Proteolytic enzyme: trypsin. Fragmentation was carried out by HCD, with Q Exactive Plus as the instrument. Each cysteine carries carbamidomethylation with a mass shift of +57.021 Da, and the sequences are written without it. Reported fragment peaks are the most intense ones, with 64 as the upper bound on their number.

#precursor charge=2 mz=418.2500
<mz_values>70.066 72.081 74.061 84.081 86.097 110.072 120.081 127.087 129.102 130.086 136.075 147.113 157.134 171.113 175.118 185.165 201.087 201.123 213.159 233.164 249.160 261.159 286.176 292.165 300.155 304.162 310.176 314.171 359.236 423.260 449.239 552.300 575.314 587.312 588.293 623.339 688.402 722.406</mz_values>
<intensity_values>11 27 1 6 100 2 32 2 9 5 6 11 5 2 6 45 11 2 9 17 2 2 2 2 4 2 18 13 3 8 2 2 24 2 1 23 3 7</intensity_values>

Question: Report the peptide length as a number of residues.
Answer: It contains 7 residues.

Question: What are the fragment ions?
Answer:
- 147.113: y_1+ +K
- 310.176: y_2+ +Y
- 423.260: y_3+ +L
- 552.300: y_4+ +Q(deam)
- 623.339: y_5+ +A
- 722.406: y_6+ +V
- 213.159: b_2+ +LV
- 129.102: y_1-H2O+
- 130.086: y_1-NH3+
- 292.165: y_2-H2O+
- 185.165: a_2+
- 171.113: int. VA
- 201.087: int. AQ(deam)
- 300.155: int. VAQ(deam)
- 314.171: int. AQ(deam)L
- 72.081: immonium V
- 84.081: immonium K-NH3
- 86.097: immonium L/I
- 136.075: immonium Y

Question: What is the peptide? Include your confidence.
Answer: LVAQ(deam)LYK, confident, 99%

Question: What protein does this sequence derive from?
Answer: Citrate synthase, mitochondrial (Cs, Q9CZU6), residues 376 to 382.